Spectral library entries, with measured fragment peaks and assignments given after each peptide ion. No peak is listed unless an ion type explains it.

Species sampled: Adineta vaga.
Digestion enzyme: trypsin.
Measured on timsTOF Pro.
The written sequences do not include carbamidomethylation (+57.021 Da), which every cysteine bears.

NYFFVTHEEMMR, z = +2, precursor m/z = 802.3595
250.119 8 a2
278.114 8 b2
425.184 24 b3
437.200 2 y3
566.248 9 y4
572.253 7 b4
671.316 5 b5
695.283 9 y5
745.329 4 y11^2
793.847 10 prec-NH3^2
832.344 17 y6
915.372 2 y7-H2O
933.393 29 y7
1032.462 15 y8
1179.531 28 y9
1326.596 28 y10
1603.707 100 prec
Estimated confidence: very high